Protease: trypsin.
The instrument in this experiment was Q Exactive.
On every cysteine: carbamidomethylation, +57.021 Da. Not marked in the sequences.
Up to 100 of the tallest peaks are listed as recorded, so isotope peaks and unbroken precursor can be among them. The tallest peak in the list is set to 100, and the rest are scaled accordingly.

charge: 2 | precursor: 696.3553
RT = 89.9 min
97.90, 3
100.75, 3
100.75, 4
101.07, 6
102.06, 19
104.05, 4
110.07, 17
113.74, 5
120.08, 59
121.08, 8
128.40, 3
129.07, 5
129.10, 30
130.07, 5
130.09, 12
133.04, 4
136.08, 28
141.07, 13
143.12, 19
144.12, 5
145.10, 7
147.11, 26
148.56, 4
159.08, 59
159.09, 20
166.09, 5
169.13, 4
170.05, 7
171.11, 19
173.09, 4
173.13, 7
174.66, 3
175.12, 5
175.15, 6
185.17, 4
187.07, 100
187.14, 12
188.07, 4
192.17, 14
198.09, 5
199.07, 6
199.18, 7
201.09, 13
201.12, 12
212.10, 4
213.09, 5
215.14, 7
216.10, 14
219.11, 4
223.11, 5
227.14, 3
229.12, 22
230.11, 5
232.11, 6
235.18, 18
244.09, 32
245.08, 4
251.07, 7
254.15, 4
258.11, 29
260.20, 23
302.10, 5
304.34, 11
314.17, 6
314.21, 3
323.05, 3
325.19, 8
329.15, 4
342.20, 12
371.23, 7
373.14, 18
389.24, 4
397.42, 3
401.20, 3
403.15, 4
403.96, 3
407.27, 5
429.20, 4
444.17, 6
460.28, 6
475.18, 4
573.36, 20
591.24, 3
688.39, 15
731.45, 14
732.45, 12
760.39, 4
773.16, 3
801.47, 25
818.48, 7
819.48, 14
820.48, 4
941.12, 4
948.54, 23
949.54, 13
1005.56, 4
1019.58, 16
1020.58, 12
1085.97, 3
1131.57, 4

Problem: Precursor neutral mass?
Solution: The neutral mass is 1390.696 Da, from (m/z − 1.00728) × 2.

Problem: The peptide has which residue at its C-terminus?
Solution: Lysine, i.e. K.

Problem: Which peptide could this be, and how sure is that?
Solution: {"DAGEAFLDLAEIK": "99%"}

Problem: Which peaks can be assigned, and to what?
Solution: [(187.07, "b2"), (120.08, "F immonium"), (159.08, "a2"), (244.09, "b3"), (129.10, "y1-H2O"), (258.11, "int. AGE"), (147.11, "y1"), (801.47, "y7"), (260.20, "y2"), (948.54, "y8"), (229.12, "int. LD"), (573.36, "y5"), (102.06, "E immonium"), (373.14, "b4"), (1019.58, "y9"), (688.39, "y6"), (216.10, "a3"), (201.09, "int. EA"), (949.54, "y8 M+1"), (201.12, "int. LD-CO"), (1020.58, "y9 M+1"), (342.20, "int. LDL"), (130.09, "y1-NH3"), (121.08, "F immonium M+1"), (371.23, "y3-H2O"), (314.17, "int. LAE"), (101.07, "int. AG-CO"), (444.17, "b5"), (460.28, "y4"), (129.07, "int. AG"), (188.07, "b2 M+1"), (173.09, "int. EA-CO"), (429.20, "int. DLAE"), (389.24, "y3"), (219.11, "int. AF"), (329.15, "int. AGEA"), (591.24, "b6")]